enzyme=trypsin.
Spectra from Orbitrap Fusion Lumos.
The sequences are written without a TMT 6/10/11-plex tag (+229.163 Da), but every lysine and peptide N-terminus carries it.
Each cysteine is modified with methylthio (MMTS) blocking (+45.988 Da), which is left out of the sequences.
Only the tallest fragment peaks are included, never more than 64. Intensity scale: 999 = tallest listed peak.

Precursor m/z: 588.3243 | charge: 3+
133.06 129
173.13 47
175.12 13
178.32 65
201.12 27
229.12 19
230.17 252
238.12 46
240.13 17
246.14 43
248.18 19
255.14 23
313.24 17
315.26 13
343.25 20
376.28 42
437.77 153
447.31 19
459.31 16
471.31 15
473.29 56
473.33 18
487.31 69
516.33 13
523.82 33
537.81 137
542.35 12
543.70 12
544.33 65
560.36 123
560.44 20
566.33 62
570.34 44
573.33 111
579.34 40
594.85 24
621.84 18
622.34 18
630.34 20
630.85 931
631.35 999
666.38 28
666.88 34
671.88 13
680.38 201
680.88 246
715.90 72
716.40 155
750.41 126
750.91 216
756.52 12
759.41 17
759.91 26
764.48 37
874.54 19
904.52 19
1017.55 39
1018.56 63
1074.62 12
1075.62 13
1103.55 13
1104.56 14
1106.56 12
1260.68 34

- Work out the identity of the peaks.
  - 133.06: y1
- 246.14: y2
- 874.54: b4
- 437.77: b4 2+
- 473.29: b5 2+
- 1074.62: b6
- 537.81: b6 2+
- 573.33: b7 2+
- 1260.68: b8
- 630.85: b8 2+
- 680.38: b9 2+
- 715.90: b10 2+
- 759.41: b11 2+
- 229.12: y2-NH3
- 621.84: b8-H2O 2+
- 750.41: b11-H2O 2+
- 173.13: int(SL-CO)
- 201.12: int(SL)
- 230.17: tag ion
- 622.34: b8-H2O 2+ iso1
- 631.35: b8 2+ iso1
- 680.88: b9 2+ iso1
- 750.91: b11-H2O 2+ iso1
- 759.91: b11 2+ iso1
- 1075.62: b6 iso1

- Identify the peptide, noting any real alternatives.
  KATDAEADVASLN 99%

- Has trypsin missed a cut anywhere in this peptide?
  Cleavage was missed after K1, for a total of 1.

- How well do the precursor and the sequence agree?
  With a calculated m/z of 588.3244, the error comes to -0.2 ppm.

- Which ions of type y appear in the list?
  y1 and y2.